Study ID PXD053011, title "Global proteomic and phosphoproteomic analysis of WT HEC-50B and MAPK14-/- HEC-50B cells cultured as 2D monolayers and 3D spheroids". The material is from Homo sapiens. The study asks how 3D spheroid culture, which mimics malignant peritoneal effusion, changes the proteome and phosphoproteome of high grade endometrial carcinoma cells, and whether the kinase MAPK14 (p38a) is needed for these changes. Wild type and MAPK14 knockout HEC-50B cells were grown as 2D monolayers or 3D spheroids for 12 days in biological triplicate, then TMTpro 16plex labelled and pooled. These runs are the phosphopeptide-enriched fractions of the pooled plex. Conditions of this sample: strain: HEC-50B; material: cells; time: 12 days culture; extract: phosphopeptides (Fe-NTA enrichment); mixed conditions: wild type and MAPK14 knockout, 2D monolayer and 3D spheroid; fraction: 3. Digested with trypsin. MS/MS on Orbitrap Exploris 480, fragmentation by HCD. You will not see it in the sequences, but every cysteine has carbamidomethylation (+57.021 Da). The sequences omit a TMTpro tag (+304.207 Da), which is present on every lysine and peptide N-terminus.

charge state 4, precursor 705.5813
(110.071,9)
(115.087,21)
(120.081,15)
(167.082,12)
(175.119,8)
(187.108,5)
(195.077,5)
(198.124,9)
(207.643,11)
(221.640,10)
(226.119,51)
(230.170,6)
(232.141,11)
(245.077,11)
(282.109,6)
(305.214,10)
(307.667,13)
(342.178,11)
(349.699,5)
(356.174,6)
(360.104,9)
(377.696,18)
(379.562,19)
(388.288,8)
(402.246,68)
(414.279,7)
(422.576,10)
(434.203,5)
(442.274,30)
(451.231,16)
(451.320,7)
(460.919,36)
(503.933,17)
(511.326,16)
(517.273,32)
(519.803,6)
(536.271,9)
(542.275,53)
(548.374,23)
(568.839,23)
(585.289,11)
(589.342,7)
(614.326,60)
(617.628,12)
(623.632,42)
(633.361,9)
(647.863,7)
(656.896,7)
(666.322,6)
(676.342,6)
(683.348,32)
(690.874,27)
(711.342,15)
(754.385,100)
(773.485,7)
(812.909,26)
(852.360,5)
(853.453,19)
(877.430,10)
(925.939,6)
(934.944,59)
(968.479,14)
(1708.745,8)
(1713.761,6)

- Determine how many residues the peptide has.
  The peptide has 19 residues.

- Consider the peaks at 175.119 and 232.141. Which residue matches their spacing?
  The observed gap, 57.022, agrees with the residue mass of glycine (G), 57.021.

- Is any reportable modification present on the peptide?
  Yes, it bears phosphorylation on S13.

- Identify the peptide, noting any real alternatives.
  HFKDEDEDEDVAS[Phospho]PDGLGR
Chance of being right: 99%

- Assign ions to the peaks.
  175.119 is y1, 232.141 is y2, 402.246 is y4, 517.273 is y5, 614.326 is y6, 307.667 is y6^2, 852.360 is y8, 442.274 is b1, 221.640 is b1^2, 589.342 is b2, 511.326 is b3^2, 568.839 is b4^2, 379.562 is b4^3, 633.361 is b5^2, 422.576 is b5^3, 690.874 is b6^2, 460.919 is b6^3, 503.933 is b7^3, 812.909 is b8^2, 542.275 is b8^3, 877.430 is b9^2, 585.289 is b9^3, 934.944 is b10^2, 623.632 is b10^3, 683.348 is y7-H3PO4, 342.178 is y7-H3PO4^2, 754.385 is y8-H3PO4, 377.696 is y8-H3PO4^2, 853.453 is y9-H3PO4, 968.479 is y10-H3PO4, 925.939 is b10-H2O^2, 414.279 is a1, 245.077 is internal-DE, 360.104 is internal-DED, 110.071 is imm(H), 120.081 is imm(F), 305.214 is cleaved tag